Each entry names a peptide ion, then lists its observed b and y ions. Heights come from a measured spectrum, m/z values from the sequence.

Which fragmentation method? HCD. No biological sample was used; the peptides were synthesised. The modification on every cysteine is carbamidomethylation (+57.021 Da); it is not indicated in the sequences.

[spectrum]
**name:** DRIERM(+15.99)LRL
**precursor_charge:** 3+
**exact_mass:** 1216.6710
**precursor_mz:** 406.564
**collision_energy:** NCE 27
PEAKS
132.102 = 17 "y1"
272.135 = 44 "b2"
274.665 = 8 "y4++"
288.203 = 49 "y2"
335.685 = 94 "b5++"
352.715 = 51 "y5++"
401.287 = 76 "y3"
409.203 = 17 "b6++"
417.237 = 52 "y6++"
465.745 = 25 "b7++"
473.779 = 100 "y7++"
514.262 = 88 "b4"
543.795 = 9 "b8++"
548.323 = 53 "y4"

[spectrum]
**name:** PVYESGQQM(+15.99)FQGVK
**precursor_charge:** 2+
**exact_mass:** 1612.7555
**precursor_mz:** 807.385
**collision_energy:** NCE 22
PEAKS
147.113 = 28 "y1"
197.128 = 61 "b2"
246.181 = 5 "y2"
303.203 = 36 "y3"
360.192 = 37 "b3"
431.261 = 15 "y4"
489.234 = 50 "b4"
563.271 = 9 "y10++"
576.266 = 29 "b5"
578.330 = 18 "y5"
627.793 = 7 "y11++"
633.288 = 6 "b6"
709.324 = 100 "y12++"
725.365 = 19 "y6"
758.859 = 9 "y13++"
761.346 = 15 "b7"
853.424 = 22 "y7"
889.405 = 9 "b8"
981.482 = 11 "y8"
1036.440 = 3 "b9"
1038.504 = 38 "y9"
1125.536 = 52 "y10"
1183.509 = 8 "b10"
1254.578 = 28 "y11"
1311.567 = 14 "b11"
1368.589 = 5 "b12"
1417.642 = 37 "y12"
1467.657 = 15 "b13"

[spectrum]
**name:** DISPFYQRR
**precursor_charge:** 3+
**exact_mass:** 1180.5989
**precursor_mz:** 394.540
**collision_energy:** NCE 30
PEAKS
175.119 = 14 "y1"
229.118 = 7 "b2"
311.675 = 5 "y4++"
331.220 = 1 "y2"
385.209 = 9 "y5++"
433.735 = 36 "y6++"
459.279 = 1 "y3"
477.251 = 100 "y7++"
533.793 = 1 "y8++"
622.342 = 2 "y4"
769.410 = 1 "y5"

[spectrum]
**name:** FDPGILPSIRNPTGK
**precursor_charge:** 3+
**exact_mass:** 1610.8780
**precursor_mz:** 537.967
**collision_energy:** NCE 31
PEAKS
147.113 = 4 "y1"
204.134 = 7 "y2"
263.103 = 26 "b2"
305.182 = 1 "y3"
402.235 = 4 "y4"
417.177 = 1 "b4"
436.751 = 2 "y8++"
485.277 = 80 "y9++"
516.278 = 2 "y5"
530.261 = 1 "b5"
541.819 = 54 "y10++"
598.362 = 16 "y11++"
626.872 = 87 "y12++"
672.379 = 4 "y6"
675.399 = 100 "y13++"
732.912 = 5 "y14++"
785.463 = 2 "y7"
872.495 = 6 "y8"
969.548 = 74 "y9"
1082.632 = 9 "y10"
1195.716 = 1 "y11"
1252.737 = 1 "y12"

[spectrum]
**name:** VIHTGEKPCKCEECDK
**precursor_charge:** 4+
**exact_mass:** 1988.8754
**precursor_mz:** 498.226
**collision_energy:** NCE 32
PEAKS
147.113 = 8 "y1"
213.160 = 7 "b2"
262.140 = 4 "y2"
350.219 = 11 "b3"
409.160 = 11 "y9+++"
420.647 = 2 "y6++"
422.170 = 8 "y3"
484.694 = 1 "y7++"
513.879 = 7 "y12+++"
547.562 = 25 "y13+++"
551.213 = 10 "y4"
564.710 = 8 "y8++"
593.248 = 100 "y14+++"
613.236 = 43 "y9++"
615.264 = 2 "b15+++"
630.943 = 14 "y15+++"
637.330 = 4 "b6"
677.283 = 7 "y10++"
680.256 = 5 "y5"
741.805 = 2 "y11++"
765.425 = 2 "b7"
770.315 = 14 "y12++"
820.839 = 31 "y13++"
840.286 = 9 "y6"
968.381 = 3 "y7"
1128.412 = 2 "y8"
1225.465 = 6 "y9"

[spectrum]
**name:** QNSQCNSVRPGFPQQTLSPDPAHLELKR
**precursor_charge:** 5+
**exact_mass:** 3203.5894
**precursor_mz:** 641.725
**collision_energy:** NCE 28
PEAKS
175.119 = 19 "y1"
243.109 = 8 "b2"
330.141 = 8 "b3"
392.556 = 9 "y10+++"
398.245 = 15 "y6++"
416.298 = 6 "y3"
421.567 = 3 "y11+++"
433.764 = 3 "y7++"
482.290 = 100 "y8++"
537.741 = 3 "b9++"
539.804 = 12 "y9++"
545.341 = 12 "y4"
588.330 = 71 "y10++"
614.778 = 9 "b11++"
631.846 = 75 "y11++"
658.425 = 15 "y5"
688.312 = 45 "b12++"
736.839 = 5 "b13++"
738.912 = 29 "y13++"
800.868 = 9 "b14++"
802.941 = 13 "y14++"
915.421 = 4 "b16++"
963.573 = 32 "y8"
1074.474 = 7 "b9"
1078.600 = 4 "y9"
1175.653 = 14 "y10"
1262.685 = 3 "y11"

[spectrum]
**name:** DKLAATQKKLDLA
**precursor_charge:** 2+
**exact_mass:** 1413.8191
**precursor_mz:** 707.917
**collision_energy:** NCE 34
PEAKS
203.139 = 19 "y2"
244.129 = 100 "b2"
318.166 = 3 "y3"
357.213 = 92 "b3"
428.250 = 40 "b4"
431.250 = 2 "y4"
458.777 = 4 "y8++"
492.795 = 3 "b9++"
494.295 = 6 "y9++"
499.287 = 16 "b5"
529.814 = 12 "y10++"
549.338 = 19 "b10++"
559.345 = 35 "y5"
586.356 = 19 "y11++"
600.335 = 5 "b6"
606.851 = 32 "b11++"
650.403 = 11 "y12++"
663.393 = 26 "b12++"
687.440 = 22 "y6"
728.394 = 6 "b7"
815.499 = 9 "y7"
856.489 = 31 "b8"
916.546 = 23 "y8"
984.584 = 5 "b9"
987.583 = 24 "y9"
1058.620 = 33 "y10"
1097.668 = 6 "b10"
1171.704 = 13 "y11"
1212.695 = 4 "b11"

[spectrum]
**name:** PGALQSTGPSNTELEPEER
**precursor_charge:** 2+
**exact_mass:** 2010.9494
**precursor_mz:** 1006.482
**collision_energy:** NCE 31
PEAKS
155.081 = 9 "b2"
175.119 = 15 "y1"
226.119 = 49 "b3"
304.162 = 18 "y2"
339.203 = 38 "b4"
467.261 = 29 "b5"
530.257 = 100 "y4"
655.341 = 10 "b7"
659.299 = 28 "y5"
772.384 = 13 "y6"
1002.474 = 13 "y8"
1116.517 = 10 "y9"
1300.602 = 38 "y11"
1353.664 = 8 "b14"
1357.623 = 64 "y12"
1458.671 = 32 "y13"
1482.707 = 13 "b15"
1545.703 = 64 "y14"
1673.761 = 16 "y15"

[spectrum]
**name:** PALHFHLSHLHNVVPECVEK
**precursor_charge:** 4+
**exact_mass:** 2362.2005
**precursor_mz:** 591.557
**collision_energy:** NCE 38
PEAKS
147.113 = 78 "y1"
169.097 = 52 "b2"
276.155 = 11 "y2"
282.181 = 8 "b3"
352.187 = 10 "b6++"
381.179 = 6 "y6++"
419.240 = 11 "b4"
430.900 = 10 "b11+++"
468.914 = 49 "b12+++"
520.775 = 27 "b9++"
535.254 = 30 "y4"
566.309 = 10 "b5"
567.311 = 8 "b15+++"
577.317 = 8 "b10++"
645.846 = 19 "b11++"
664.297 = 8 "y5"
702.868 = 53 "b12++"
703.367 = 54 "b6"
752.402 = 10 "b13++"
761.350 = 100 "y6"
801.936 = 7 "b14++"
816.452 = 9 "b7"
860.418 = 10 "y7"
1041.521 = 8 "y17++"